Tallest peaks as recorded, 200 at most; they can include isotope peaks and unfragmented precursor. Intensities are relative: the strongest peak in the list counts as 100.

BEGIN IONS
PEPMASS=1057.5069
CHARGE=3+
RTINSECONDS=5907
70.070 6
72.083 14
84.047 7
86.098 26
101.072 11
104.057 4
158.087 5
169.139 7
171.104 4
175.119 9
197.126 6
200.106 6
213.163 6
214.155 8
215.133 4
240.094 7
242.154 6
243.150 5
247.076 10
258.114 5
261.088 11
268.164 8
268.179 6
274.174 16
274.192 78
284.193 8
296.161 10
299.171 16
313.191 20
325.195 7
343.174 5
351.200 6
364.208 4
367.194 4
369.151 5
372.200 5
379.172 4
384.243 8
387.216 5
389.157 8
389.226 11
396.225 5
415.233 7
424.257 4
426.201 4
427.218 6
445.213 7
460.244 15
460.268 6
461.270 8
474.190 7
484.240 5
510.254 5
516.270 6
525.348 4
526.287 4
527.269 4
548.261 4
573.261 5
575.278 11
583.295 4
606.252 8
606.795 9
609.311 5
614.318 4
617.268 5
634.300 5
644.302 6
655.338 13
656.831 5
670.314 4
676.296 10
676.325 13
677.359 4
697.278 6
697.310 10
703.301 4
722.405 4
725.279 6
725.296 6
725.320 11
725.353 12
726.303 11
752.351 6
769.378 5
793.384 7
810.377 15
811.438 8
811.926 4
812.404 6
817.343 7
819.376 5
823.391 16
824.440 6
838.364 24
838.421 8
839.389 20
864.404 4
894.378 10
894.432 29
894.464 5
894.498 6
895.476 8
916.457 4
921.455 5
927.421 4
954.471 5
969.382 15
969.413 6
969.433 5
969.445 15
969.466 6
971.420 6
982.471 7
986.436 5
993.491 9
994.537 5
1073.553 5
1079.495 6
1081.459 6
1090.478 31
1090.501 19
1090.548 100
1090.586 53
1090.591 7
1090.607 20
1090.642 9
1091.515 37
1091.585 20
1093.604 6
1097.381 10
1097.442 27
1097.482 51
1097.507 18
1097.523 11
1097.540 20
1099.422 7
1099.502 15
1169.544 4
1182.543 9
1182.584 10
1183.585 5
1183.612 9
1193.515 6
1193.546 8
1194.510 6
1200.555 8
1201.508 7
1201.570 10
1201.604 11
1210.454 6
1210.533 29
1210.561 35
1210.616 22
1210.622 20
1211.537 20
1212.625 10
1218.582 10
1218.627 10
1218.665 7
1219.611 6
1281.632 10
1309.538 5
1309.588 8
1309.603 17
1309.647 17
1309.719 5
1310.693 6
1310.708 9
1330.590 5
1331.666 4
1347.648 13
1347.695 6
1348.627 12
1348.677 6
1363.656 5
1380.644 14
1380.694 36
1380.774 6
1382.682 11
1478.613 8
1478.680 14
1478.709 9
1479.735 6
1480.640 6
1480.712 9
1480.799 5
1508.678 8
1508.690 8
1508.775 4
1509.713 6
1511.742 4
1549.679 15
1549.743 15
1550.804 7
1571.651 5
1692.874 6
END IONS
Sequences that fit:
1. DMVQNHIMQIVAQLAMEQPVAFTDADVR [99%]
PTMs: none
Formula: C136H220N38O43S3
Backbone bonds with an ion: 24 of 27
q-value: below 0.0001
From protein: Glucose-6-phosphate 1-dehydrogenase (zwf, A5VMD0)
Protein positions: 237-264
Order not shown by the fragments: D1-M2, V3-Q4, N5-H6
Labelled peaks: 1090.548: y10, 274.192: y2, 1097.482: b9, 1380.694: b12, 1210.561: b10, 894.432: y8, 86.098: imm L/I, 838.364: b7, 313.191: int AQL, 1309.647: b11, 299.171: int VAQ, 823.391: y7, 969.445: b8, 460.244: y4, 1549.743: y14, 72.083: imm V, 676.325: y6, 655.338: b11^2+, 1347.648: y12, 575.278: y5, 101.072: imm Q, 261.088: int ME, 389.226: y3, 1382.682: b25-H2O^2+, 725.320: b6, 1182.584: a10, 697.310: a6, 1281.632: a11, 1201.570: y11-NH3, 247.076: b2, 1218.627: y11, 175.119: y1, 993.491: y9, 1478.709: y13, 838.421: b15-NH3^2+, 1200.555: y11-H2O, 284.193: int IVA, 1508.690: b13, 214.155: int QI-CO, 268.164: int PVA, 811.438: b14^2+, 1193.546: b10-NH3, 415.233: int PVAF, 474.190: b4, 84.047: imm E-H2O, 445.213: int LAME, 1692.874: b15, 197.126: int PV, 200.106: int AQ, 1219.611: y11 isotope, 1509.713: b13 isotope, 242.154: int QI, 213.163: int IV, 1079.495: b9-H2O, 1479.735: y13 isotope, 1183.585: a10 isotope, 1073.553: y10-NH3, 1363.656: b12-NH3, 510.254: int HIMQ, 158.087: y1-NH3, 1330.590: y12-NH3, 372.200: y3-NH3, 396.225: int QPVA, 811.926: b14^2+ isotope

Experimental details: Recorded for this sample: organism: Lactobacillus reuteri; strain: ATCC 23272; material: cell pellet; time: 60 h growth; medium: MRS broth, anaerobic. Digestion of the proteins employed trypsin. Instrument of acquisition: TripleTOF 5600.